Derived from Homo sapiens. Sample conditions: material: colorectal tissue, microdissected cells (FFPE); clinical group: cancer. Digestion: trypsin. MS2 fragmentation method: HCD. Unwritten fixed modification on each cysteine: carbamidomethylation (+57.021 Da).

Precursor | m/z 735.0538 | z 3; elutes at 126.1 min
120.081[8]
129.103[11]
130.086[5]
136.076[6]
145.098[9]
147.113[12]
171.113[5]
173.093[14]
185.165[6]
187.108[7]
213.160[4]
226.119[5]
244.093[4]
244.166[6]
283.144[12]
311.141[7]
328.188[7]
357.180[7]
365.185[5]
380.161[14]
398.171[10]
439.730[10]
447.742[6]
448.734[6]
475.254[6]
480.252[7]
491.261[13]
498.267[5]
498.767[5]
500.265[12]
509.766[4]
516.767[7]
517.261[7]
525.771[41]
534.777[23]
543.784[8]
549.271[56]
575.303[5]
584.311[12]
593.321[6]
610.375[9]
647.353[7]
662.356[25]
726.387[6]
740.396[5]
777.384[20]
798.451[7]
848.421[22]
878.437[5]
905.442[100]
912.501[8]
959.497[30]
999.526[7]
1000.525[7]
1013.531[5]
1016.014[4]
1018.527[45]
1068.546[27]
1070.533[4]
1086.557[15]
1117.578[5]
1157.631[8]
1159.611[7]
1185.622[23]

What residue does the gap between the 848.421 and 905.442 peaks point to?
Difference 57.021, in line with glycine (G) (residue mass 57.021).

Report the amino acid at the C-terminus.
K (lysine).

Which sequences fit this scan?
ATPRLASTNSSVLGADLPSSMK
ID confidence: high

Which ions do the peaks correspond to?
y9 (905.442), y5 (549.271), y10 (1018.527), b11-H2O (1068.546), y6 (662.356), b12 (1185.622), b11-H2O^2 (534.777), y8 (848.421), y7 (777.384), b11 (1086.557), b2 (173.093), b10-H2O^2 (491.261), b12-H2O^2 (584.311), y1 (147.113), b10^2 (500.265), y1-H2O (129.103), b6 (610.375), a2 (145.098), b11^2 (543.784), a12 (1157.631), b9 (912.501), b8 (798.451), int. SV (187.108), int. LGAD (357.180), y10-H2O (1000.525), b10 (999.526), b9-H2O^2 (447.742), int. VL-CO (185.165), b12^2 (593.321), y1-NH3 (130.086), int. LG (171.113), y3 (365.185), int. VL (213.160), y10^2 (509.766), int. GAD (244.093)